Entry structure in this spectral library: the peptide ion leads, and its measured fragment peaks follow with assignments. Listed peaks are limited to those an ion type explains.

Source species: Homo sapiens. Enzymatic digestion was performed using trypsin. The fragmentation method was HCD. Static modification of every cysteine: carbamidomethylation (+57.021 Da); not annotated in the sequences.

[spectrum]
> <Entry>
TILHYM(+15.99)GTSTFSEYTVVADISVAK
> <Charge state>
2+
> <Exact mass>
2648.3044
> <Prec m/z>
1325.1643
Peak m/z	Relative intensity	annotation
110.073	364	imm(H)
129.103	143	y1-H2O
136.077	94	imm(Y)
147.113	116	y1
187.145	80	a2
201.124	77	y2-NH3
218.151	435	y2
301.131	101	HY internal
317.220	279	y3
385.210	70	VVAD internal
404.252	819	y4
437.290	438	a4
465.202	100	TFSE internal
465.286	1000	b4
517.335	877	y5
600.356	309	a5
628.347	857	b5
632.361	398	y6
703.402	961	y7
775.387	355	b6
802.472	852	y8
865.895	295	b15-H2O 2+
866.396	353	b15-H2O 2+ 13C
901.543	223	y9
915.433	486	b8-H2O
973.966	87	b17 2+
974.473	128	b17 2+ 13C
1002.602	114	y10
1103.522	100	b10-H2O
1123.557	95	b20 2+
1129.560	134	y21-CH4SO 2+
1130.064	323	y21-CH4SO 2+ 13C
1152.565	108	y21-H2O 2+
1161.561	597	y21 2+
1165.649	311	y11
1218.101	261	y22 2+
1218.596	601	y22 2+ 13C
1293.176	944	p-CH4SO 2+
1316.163	648	p-H2O 2+
1381.731	289	y13
1629.857	275	y15
1847.866	128	b16
1874.959	302	y18
2021.985	287	y19
2121.048	114	y20-CH4SO
2185.058	244	y20
Estimated confidence: near certain